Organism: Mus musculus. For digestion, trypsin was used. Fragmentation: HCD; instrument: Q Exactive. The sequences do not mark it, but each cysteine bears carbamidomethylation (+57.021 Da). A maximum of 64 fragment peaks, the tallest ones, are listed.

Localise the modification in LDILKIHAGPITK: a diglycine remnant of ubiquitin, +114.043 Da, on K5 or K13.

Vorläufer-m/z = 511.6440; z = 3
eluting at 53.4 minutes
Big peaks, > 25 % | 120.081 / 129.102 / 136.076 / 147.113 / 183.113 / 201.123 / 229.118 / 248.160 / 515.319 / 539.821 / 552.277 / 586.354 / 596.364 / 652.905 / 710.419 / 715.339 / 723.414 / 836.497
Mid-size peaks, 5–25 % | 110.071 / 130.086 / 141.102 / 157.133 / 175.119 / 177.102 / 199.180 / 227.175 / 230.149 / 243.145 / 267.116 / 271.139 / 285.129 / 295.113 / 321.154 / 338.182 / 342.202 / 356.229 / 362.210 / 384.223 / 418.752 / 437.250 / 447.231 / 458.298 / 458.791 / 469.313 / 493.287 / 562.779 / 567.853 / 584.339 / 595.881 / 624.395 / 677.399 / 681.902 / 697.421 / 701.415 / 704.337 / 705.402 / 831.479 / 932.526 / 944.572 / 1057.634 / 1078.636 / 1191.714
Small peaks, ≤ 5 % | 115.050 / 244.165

Site: K5. Peptide: LDILK[GG]IHAGPITK. y2 at 248.160, y7 at 723.414 and y8 at 836.497 can be explained by K5 but not by K13.

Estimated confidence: 0.99
Labelled peaks: 110.071 imm H, 129.102 y1-H2O, 130.086 y1-NH3, 147.113 y1, 199.180 internal IL-CO, 201.123 a2, 227.175 internal IL, 229.118 b2, 230.149 y2-H2O, 248.160 y2, 342.202 b3, 356.229 internal LK[GG], 362.210 y7²⁺, 418.752 y8²⁺, 458.298 y4, 469.313 internal ILK[GG], 493.287 internal K[GG]IH, 515.319 y5, 539.821 y9²⁺, 584.339 internal DILK[GG], 586.354 y6, 596.364 y10²⁺, 652.905 y11²⁺, 697.421 b5, 701.415 y12-H2O²⁺, 705.402 y7-H2O, 710.419 y12²⁺, 723.414 y7, 836.497 y8, 1078.636 y9, 1191.714 y10